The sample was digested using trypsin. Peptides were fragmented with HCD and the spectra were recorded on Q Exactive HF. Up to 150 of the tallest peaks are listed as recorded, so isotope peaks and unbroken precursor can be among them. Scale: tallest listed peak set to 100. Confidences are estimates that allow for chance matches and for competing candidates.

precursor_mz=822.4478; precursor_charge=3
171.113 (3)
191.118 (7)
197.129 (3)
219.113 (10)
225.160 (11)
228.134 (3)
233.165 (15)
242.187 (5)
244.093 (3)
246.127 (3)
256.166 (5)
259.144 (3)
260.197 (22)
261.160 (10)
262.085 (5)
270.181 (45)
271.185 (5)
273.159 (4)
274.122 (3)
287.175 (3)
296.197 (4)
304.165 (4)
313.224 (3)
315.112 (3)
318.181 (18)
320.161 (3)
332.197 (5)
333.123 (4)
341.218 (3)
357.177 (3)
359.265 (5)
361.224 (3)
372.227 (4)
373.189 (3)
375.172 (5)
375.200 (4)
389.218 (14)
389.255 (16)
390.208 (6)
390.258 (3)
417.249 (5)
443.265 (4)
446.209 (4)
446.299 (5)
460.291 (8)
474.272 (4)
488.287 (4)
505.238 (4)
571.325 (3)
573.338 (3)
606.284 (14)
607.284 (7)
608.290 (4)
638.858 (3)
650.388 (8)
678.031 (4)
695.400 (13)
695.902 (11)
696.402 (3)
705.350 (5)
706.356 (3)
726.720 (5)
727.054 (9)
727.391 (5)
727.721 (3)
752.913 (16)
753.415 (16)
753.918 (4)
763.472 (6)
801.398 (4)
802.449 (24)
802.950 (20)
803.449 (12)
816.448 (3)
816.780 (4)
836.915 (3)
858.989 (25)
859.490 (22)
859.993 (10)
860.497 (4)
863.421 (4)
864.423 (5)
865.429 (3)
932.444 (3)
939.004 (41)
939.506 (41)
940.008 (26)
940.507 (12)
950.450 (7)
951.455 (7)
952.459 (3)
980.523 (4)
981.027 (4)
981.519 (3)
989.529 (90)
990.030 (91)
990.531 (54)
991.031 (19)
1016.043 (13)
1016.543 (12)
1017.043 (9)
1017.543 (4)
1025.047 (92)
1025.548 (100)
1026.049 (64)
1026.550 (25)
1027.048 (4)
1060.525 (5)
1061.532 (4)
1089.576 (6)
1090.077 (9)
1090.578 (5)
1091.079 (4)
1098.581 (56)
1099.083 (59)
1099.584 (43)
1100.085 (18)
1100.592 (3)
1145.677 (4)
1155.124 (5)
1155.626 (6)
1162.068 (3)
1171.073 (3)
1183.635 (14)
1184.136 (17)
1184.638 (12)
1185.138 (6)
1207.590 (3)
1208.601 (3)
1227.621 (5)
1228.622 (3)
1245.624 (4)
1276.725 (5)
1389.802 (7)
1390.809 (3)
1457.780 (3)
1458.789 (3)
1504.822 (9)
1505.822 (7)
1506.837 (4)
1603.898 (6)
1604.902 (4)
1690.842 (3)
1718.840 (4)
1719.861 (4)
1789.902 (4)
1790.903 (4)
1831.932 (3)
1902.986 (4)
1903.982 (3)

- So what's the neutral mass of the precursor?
  A neutral mass of 2464.322 Da follows from (m/z − 1.00728) × 3.

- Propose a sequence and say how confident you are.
  1. VGLFATC[Carbamidomethyl]LVDLMRPEIGFSVLK [99%]

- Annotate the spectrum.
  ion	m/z
y(18)²⁺+i	1025.548
y(18)²⁺	1025.047
y(17)²⁺+i	990.030
y(17)²⁺	989.529
y(18)²⁺+2i	1026.049
y(19)²⁺+i	1099.083
y(19)²⁺	1098.581
y(17)²⁺+2i	990.531
b(3)	270.181
y(19)²⁺+2i	1099.584
y(16)²⁺+i	939.506
y(16)²⁺	939.004
y(16)²⁺+2i	940.008
y(18)²⁺+3i	1026.550
y(15)²⁺	858.989
y(14)²⁺	802.449
y(15)²⁺+i	859.490
y(2)	260.197
y(14)²⁺+i	802.950
y(17)²⁺+3i	991.031
y(19)²⁺+3i	1100.085
int(GLF)	318.181
y(21)²⁺+i	1184.136
a(4)	389.255
y(13)²⁺	752.913
y(13)²⁺+i	753.415
int(LF-CO)	233.165
int(GLFA)	389.218
y(21)²⁺	1183.635
y(12)²⁺	695.400
y(18)-H2O²⁺	1016.043
y(18)-H2O²⁺+i	1016.543
y(21)²⁺+2i	1184.638
y(16)²⁺+3i	940.507
y(14)²⁺+2i	803.449
y(12)²⁺+i	695.902
int(FA)	219.113
y(15)²⁺+2i	859.993
int(LF)	261.160
y(18)-H2O²⁺+2i	1017.043
y(19)-NH3²⁺	1090.077
y(13)	1504.822
y(6)	650.388
a(5)	460.291
int(FA-CO)	191.118
y(13)+i	1505.822
y(12)	1389.802
y(20)²⁺+i	1155.626
y(21)²⁺+3i	1185.138
y(19)-H2O²⁺	1089.576
y(14)	1603.898
y(7)	763.472
y(20)²⁺	1155.124
y(3)	359.265
y(19)-NH3²⁺+i	1090.578
a(3)	242.187
b(4)	417.249
b(3)+i	271.185
int(TC[Carbamidomethyl])	262.085
int(TC[Carbamidomethyl]L)	375.172
y(4)	446.299
int(LFA)	332.197
y(13)²⁺+2i	753.918
y(10)	1145.677
y(14)+i	1604.902
prec-H2O³⁺+i	816.780
y(19)-NH3²⁺+2i	1091.079
y(18)-H2O²⁺+3i	1017.543
int(ATC[Carbamidomethyl]L)	446.209
y(15)²⁺+3i	860.497
y(17)-H2O²⁺+i	981.027
b(5)	488.287
int(ATC[Carbamidomethyl])	333.123
y(17)-H2O²⁺	980.523
y(13)+2i	1506.837
int(C[Carbamidomethyl]L)	274.122
b(6)-H2O	571.325
y(12)+i	1390.809
int(C[Carbamidomethyl]LV)	373.189
y(11)²⁺	638.858
y(12)²⁺+2i	696.402
prec-H2O³⁺	816.448
int(C[Carbamidomethyl]L-CO)	246.127
int(ATC[Carbamidomethyl]-H2O)	315.112
y(10)²⁺	573.338
int(GL)	171.113
a(4)+i	390.258
int(FAT)	320.161

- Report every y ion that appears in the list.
  y2, y3, y4, y6, y7, y10, y11, y12, y13, y14, y15, y16, y17, y18, y19, y20 and y21.